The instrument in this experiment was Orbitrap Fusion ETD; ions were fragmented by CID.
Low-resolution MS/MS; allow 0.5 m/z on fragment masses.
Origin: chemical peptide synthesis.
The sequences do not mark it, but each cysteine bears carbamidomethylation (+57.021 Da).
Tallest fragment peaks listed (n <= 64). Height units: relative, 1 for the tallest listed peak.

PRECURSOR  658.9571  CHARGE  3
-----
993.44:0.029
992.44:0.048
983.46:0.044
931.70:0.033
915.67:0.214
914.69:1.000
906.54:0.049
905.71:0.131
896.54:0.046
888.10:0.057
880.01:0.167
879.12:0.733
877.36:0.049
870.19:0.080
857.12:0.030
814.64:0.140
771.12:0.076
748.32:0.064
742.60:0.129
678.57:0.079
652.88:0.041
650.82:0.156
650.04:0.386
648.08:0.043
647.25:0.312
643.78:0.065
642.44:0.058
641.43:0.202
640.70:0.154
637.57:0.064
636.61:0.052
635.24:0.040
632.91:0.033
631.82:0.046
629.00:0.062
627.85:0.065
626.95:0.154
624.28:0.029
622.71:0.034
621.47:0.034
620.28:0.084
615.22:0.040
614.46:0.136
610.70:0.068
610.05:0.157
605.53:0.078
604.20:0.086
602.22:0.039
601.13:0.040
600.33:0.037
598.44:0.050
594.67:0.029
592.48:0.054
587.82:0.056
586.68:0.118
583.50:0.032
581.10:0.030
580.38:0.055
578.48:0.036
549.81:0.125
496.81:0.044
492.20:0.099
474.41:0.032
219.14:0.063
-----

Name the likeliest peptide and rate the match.
LSTQHEESADEQKGSEAE
Probability: 99%
Alternatives: none close

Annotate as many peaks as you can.
219.14 y2+ | 492.20 y5+ | 620.28 y6+ | 748.32 y7+ | 877.36 y8+ | 992.44 y9+ | 496.81 y9++ | 640.70 y12++ | 888.10 y16++ | 983.46 b9+ | 549.81 b10++ | 614.46 b11++ | 742.60 b13++ | 814.64 b15++ | 879.12 b16++ | 914.69 b17++ | 610.05 b17+++ | 621.47 y6+ isotope | 993.44 y9+ isotope

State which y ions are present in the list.
y2, y5, y6, y7, y8, y9, y12 and y16.

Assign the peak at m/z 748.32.
It is y7+ at m/z 748.32: the last 7 residues (QKGSEAE), charge 1+.

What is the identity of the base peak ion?
Identity of m/z 914.69: b17++ - the first 17 residues (LSTQHEESADEQKGSEA), charge 2+.